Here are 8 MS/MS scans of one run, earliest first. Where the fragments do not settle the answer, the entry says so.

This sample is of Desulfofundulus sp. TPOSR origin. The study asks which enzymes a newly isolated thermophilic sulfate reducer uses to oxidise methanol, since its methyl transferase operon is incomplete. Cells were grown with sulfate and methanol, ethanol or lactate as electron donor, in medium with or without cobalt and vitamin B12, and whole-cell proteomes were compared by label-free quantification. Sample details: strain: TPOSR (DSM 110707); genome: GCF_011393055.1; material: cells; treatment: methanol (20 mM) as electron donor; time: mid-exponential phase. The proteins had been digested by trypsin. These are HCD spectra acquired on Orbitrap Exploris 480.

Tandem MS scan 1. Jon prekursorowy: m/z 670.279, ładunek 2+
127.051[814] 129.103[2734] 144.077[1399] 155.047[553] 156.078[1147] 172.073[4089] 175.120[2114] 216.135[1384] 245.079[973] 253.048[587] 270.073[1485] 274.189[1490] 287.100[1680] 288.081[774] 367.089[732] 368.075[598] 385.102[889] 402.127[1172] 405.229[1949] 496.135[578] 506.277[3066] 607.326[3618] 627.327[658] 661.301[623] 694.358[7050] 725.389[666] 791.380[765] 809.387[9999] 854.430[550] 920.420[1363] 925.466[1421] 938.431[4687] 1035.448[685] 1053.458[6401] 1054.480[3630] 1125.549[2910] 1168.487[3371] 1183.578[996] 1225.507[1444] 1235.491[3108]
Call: NGDDEDSTTMVR
Reliability: very high, 99%
Could also be: none in contention
Modified residues: none
Cleavages seen: 11 of 11
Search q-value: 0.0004
Stretches of unproven order: none
Ions assigned: 144.077: a2 | 155.047: b2-NH3 | 172.073: b2 | 175.120: y1 | 245.079: int. DE | 270.073: b3-NH3 | 274.189: y2 | 287.100: b3 | 288.081: int. GDD | 385.102: b4-NH3 | 402.127: b4 | 405.229: y3 | 506.277: y4 | 607.326: y5 | 694.358: y6 | 791.380: y7-H2O | 809.387: y7 | 920.420: y8-H2O | 938.431: y8 | 1035.448: y9-H2O | 1053.458: y9 | 1168.487: y10 | 1225.507: y11

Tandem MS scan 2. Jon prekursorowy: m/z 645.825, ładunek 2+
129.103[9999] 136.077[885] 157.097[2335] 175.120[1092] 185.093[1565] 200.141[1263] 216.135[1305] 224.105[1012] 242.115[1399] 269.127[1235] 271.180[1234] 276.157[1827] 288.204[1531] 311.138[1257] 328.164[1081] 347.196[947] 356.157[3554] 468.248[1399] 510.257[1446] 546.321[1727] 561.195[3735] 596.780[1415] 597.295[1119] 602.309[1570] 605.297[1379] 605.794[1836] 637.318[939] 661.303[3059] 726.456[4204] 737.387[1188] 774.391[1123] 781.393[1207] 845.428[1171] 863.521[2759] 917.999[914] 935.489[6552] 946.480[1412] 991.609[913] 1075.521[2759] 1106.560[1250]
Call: SKETAIPED[+14.0157]MR
Reliability: moderate, 70%
Could also be: SKETAIPE[+14.0157]DMR (very low, 20%)
Ions assigned (best match): 175.120: y1 | 216.135: b2 | 602.309: y10²⁺ | 637.318: precursor-NH3²⁺ | 661.303: y5 | 774.391: y6 | 845.428: y7 | 946.480: y8 | 1075.521: y9

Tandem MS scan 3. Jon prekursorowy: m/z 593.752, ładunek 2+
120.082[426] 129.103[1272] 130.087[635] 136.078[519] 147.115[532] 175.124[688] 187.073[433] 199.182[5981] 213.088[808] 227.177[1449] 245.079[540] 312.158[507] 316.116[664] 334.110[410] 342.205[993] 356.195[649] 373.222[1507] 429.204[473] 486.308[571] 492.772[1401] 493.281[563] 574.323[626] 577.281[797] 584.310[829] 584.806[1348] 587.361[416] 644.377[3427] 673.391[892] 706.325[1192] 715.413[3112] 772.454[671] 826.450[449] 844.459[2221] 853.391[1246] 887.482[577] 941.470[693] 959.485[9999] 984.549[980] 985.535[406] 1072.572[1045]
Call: GEM[+15.9949]FEEMAAR
Reliability: moderate, 80%
Could also be: none in contention
Ions assigned: 120.082: F immonium | 187.073: b2 | 334.110: b3 | 577.281: y5 | 706.325: y6 | 853.391: y7

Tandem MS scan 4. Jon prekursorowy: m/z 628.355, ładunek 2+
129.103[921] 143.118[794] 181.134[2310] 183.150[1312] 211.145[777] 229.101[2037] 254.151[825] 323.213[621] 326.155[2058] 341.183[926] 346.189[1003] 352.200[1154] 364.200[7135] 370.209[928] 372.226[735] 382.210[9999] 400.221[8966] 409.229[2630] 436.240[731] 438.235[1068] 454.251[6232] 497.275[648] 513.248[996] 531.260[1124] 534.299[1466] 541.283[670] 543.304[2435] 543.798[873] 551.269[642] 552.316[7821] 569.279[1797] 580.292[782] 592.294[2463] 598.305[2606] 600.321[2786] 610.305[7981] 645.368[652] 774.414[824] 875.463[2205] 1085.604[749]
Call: AVPLTEATGQIR
Reliability: moderate, 70%
Could also be: none in contention
Ions assigned: 143.118: a2 | 438.235: y8²⁺ | 534.299: y10-H2O²⁺ | 543.304: y10²⁺ | 645.368: y6 | 774.414: y7 | 875.463: y8 | 1085.604: y10

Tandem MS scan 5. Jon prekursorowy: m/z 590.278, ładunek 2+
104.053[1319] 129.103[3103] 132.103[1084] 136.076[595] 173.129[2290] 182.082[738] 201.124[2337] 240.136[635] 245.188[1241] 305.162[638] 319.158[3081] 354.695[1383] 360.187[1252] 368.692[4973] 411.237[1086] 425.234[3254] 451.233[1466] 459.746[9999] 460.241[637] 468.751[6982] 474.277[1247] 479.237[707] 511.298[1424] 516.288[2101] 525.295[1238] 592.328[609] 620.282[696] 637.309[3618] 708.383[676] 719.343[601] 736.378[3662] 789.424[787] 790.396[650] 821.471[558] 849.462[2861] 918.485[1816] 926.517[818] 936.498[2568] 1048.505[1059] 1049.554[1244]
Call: MGSDSDLPVMK
Reliability: moderate, 70%
Could also be: none in contention
Ions assigned: 104.053: M immonium | 129.103: y1-H2O | 474.277: y4 | 789.424: y7 | 1048.505: y10

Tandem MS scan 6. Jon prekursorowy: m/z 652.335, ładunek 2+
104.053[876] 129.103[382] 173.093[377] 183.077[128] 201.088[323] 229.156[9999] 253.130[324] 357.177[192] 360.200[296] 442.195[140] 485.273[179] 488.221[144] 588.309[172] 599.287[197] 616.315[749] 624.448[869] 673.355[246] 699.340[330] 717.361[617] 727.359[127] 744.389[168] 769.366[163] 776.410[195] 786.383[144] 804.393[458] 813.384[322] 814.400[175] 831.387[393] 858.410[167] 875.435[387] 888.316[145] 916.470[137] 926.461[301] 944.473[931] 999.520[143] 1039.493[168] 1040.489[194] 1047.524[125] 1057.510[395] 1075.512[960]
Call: EAASTKENLMPL
Reliability: moderate, 80%
Could also be: none in contention
Ions assigned: 104.053: M immonium | 173.093: a2 | 183.077: b2-H2O | 201.088: b2 | 229.156: y2 | 357.177: int. ENL | 360.200: y3 | 442.195: b5-H2O | 485.273: int. KENL | 488.221: int. ENLM | 588.309: b6 | 699.340: b7-H2O | 813.384: b8-H2O | 831.387: b8 | 926.461: b9-H2O | 944.473: b9 | 1047.524: a10 | 1057.510: b10-H2O | 1075.512: b10

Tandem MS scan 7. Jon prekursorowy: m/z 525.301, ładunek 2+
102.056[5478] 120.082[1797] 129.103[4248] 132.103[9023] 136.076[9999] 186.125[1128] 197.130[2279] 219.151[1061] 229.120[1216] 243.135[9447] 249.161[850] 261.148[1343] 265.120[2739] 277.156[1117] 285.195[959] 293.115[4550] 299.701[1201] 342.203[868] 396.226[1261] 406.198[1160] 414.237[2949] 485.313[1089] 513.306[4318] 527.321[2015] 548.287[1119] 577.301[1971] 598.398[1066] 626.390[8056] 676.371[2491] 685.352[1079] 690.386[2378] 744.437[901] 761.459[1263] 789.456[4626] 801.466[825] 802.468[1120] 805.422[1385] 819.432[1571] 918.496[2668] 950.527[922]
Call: VGKEVIYEL
Reliability: very high, 99%
Could also be: none in contention
Modified residues: none
Cleavages seen: 7 of 8
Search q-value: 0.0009
Stretches of unproven order: G2-K3
Ions assigned: 102.056: E immonium | 129.103: a2 | 132.103: y1 | 136.076: Y immonium | 186.125: int. GK | 229.120: int. EV | 243.135: y2-H2O | 249.161: int. IY-CO | 261.148: y2 | 265.120: int. YE-CO | 277.156: int. IY | 285.195: b3 | 293.115: int. YE | 342.203: int. EVI | 396.226: b4-H2O | 406.198: y3-H2O | 414.237: b4 | 485.313: a5 | 513.306: b5 | 598.398: a6 | 626.390: b6 | 761.459: a7 | 789.456: b7 | 918.496: b8 | 950.527: y8

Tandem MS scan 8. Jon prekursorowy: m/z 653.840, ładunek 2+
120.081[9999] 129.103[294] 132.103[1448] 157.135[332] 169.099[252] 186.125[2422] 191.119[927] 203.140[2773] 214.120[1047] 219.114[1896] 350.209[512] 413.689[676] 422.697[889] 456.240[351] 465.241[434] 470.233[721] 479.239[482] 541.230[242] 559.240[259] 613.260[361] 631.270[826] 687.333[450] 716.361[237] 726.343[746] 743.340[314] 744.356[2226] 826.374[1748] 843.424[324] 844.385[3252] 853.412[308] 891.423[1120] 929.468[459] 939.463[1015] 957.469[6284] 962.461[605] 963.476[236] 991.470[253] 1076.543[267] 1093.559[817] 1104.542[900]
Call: NVGKGGDDTLFAL
Reliability: very high, 99%
Could also be: none in contention
Modified residues: none
Cleavages seen: 6 of 12
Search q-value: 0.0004
Stretches of unproven order: N1-V2, G3-D8
Ions assigned: 120.081: F immonium | 132.103: y1 | 186.125: a2 | 191.119: int. FA-CO | 203.140: y2 | 214.120: b2 | 219.114: int. FA | 350.209: y3 | 413.689: b9-H2O²⁺ | 422.697: b9²⁺ | 470.233: b10-H2O²⁺ | 479.239: b10²⁺ | 743.340: b8 | 826.374: b9-H2O | 844.385: b9 | 939.463: b10-H2O | 957.469: b10 | 1076.543: a11 | 1093.559: y11 | 1104.542: b11